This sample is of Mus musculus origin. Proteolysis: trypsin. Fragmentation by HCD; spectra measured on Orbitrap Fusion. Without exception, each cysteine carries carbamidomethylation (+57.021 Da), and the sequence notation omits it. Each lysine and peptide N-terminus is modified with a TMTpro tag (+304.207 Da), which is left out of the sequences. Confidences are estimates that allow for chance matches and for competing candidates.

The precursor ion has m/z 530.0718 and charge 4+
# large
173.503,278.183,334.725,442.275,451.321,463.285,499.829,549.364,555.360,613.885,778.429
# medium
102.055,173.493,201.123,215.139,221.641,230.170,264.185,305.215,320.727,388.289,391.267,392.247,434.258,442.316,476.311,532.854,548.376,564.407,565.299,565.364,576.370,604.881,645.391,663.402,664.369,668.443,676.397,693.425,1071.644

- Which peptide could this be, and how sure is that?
  SAISDIEVDKK
Chance of being right: 99%

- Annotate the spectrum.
  b5 778.429 | y1 451.321 | b2 463.285 | y3++ 499.829 | y4++ 549.364 | y5++ 613.885 | b3 576.370 | whole tag 305.215 | y2++ 442.316 | b1 392.247 | int. IS 201.123 | E immonium 102.055 | y5-H2O++ 604.881 | b4 663.402 | a3 548.376 | b4-H2O 645.391

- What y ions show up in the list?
  y1, y2, y3, y4 and y5.

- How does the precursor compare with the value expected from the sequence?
  Calculated m/z: 530.0713; error: +0.9 ppm.

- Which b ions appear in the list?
  b1, b2, b3, b4 and b5.